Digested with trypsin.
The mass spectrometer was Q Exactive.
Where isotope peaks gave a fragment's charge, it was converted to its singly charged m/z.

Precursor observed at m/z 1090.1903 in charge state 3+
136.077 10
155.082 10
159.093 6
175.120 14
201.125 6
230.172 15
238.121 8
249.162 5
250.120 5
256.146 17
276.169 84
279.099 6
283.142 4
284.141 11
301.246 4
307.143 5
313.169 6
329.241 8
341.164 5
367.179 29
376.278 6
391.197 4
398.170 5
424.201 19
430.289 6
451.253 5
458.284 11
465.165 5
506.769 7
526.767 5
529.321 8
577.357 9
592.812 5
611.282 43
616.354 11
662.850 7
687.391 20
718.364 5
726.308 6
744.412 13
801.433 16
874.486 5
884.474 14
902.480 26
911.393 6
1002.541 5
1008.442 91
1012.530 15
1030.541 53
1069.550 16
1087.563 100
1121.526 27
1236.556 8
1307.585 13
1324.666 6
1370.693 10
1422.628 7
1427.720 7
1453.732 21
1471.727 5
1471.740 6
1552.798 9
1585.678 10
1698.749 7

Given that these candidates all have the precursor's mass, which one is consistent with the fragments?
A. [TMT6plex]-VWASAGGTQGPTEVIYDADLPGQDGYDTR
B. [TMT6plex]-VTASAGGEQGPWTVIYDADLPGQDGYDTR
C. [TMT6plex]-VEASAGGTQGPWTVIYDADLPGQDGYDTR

Answer: C
The b and y ions that match come to 18 for A, 20 for B and 24 for C.

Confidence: 99%
Peak annotations: 136.077 [imm(Y)], 155.082 [int GP], 159.093 [imm(W)], 175.120 [y1], 201.125 [int TV], 230.172 [cleaved tag], 256.146 [int PW-28], 276.169 [y2], 279.099 [int YD], 283.142 [int QGP], 284.141 [int PW], 301.246 [a1], 329.241 [b1], 341.164 [int GPW], 391.197 [y3], 398.170 [int PGQD], 430.289 [a2], 458.284 [b2], 465.165 [int YDAD], 529.321 [b3], 611.282 [y5], 616.354 [b4], 687.391 [b5], 726.308 [y6], 744.412 [b6], 801.433 [b7], 874.486 [a8], 884.474 [b8-18], 902.480 [b8], 911.393 [y8], 1002.541 [a9], 1008.442 [y9], 1012.530 [b9-18], 1030.541 [b9], 1069.550 [b10-18], 1087.563 [b10], 1121.526 [y10], 1236.556 [y11], 1307.585 [y12], 1370.693 [b12], 1422.628 [y13], 1453.732 [b13-18], 1471.740 [b13], 1552.798 [b14-18], 1585.678 [y14]